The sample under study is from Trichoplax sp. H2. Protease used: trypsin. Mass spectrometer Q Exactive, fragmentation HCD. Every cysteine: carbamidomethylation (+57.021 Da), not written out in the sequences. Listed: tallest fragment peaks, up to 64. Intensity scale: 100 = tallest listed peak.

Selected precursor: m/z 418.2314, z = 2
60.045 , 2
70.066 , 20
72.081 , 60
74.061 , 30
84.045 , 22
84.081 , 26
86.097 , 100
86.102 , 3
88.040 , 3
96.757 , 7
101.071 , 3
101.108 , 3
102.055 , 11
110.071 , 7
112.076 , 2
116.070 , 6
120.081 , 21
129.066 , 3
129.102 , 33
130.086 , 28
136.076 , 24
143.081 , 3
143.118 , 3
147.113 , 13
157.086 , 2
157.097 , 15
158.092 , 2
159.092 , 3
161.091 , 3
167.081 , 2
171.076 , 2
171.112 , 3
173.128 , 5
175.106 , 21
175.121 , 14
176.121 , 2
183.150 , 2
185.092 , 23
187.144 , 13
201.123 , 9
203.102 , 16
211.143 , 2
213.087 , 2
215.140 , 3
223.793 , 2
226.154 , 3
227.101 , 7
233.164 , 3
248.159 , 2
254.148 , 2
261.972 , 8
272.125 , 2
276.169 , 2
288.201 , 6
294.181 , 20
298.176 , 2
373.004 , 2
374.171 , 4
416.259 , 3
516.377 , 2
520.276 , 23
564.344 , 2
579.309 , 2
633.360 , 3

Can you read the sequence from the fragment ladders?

The precursor ion at m/z 418.2314 carries charge 2+, so its neutral mass is 834.448 Da.

y ladder from the C-terminus, baseline water + proton = 19.018:
y1 147.113: +128.095 = K
y2 294.181: +147.068 = F
y4 520.276: +226.095 = perhaps E + P (order unknown)
y5 633.360: +113.084 = L/I
Delta mass, final y ion to intact peptide (MH+): 202.10 = perhaps A + M, or T + T (order unknown)

Together the steps give {202.10}L{226.095}FK, with each open stretch written as its mass. L = Leu or Ile.

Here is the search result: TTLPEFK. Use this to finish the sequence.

Gap 202.10 -> TT (202.095)
Gap 226.095 -> PE (226.095)
Its calculated mass is 834.449 Da, and the precursor gives 834.448.

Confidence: 95%
Fragment matches:
70.066  immonium P
74.061  a1
84.045  immonium E-18
84.081  immonium K-17
86.097  immonium L/I
101.108  immonium K
102.055  immonium E
120.081  immonium F
129.102  y1-18
130.086  y1-17
147.113  y1
175.106  a2
183.150  int. LP-28
185.092  b2-18
187.144  int. TL-28
203.102  b2
211.143  int. LP
215.140  int. TL
227.101  int. PE
276.169  y2-18
294.181  y2
298.176  b3-18
374.171  int. PEF
520.276  y4
633.360  y5